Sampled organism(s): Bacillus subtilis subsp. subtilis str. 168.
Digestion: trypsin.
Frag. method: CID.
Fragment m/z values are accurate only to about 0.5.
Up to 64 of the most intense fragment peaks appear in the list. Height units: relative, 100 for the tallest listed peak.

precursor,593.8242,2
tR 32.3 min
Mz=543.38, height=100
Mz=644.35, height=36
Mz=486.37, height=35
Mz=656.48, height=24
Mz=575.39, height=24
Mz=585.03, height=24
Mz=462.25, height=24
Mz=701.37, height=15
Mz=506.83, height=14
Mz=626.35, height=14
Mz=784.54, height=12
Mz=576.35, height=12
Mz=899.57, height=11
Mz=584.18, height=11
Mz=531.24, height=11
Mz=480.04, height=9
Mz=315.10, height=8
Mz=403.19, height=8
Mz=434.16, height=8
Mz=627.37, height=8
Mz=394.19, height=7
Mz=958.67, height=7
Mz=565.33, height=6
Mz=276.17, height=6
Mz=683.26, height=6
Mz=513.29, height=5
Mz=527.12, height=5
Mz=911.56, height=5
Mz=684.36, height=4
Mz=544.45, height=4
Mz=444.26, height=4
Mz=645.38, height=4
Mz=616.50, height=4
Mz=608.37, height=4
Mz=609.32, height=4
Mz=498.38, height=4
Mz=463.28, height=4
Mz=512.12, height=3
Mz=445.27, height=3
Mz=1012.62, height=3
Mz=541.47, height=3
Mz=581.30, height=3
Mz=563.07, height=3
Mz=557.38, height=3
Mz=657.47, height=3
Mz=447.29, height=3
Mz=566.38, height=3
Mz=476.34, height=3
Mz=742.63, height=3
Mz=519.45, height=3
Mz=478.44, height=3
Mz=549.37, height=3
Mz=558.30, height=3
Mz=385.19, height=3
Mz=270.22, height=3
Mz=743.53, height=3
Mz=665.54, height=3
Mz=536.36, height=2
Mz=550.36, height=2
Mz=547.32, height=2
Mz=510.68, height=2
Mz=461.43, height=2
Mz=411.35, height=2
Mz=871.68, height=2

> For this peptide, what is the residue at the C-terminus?
R, arginine.

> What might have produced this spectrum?
SSLDQIGPITR
ID confidence: 99%

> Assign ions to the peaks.
b(3)-H2O (270.22), y(2) (276.17), b(4)-H2O (385.19), b(4) (403.19), y(4) (486.37), y(9) 2+ (506.83), b(5)-H2O (513.29), b(5) (531.24), y(5) (543.38), y(5) 13C (544.45), parent-H2O 2+ (585.03), b(6)-H2O (626.35), b(6) (644.35), b(6) 13C (645.38), y(6) (656.48), y(6) 13C (657.47), b(7) (701.37), y(7) (784.54), y(8) (899.57), b(9) (911.56)

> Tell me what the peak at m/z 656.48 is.
m/z 656.48 is due to y(6), that is, the last 6 residues (IGPITR), charge 1+.

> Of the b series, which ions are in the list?
b4, b5, b6, b7 and b9.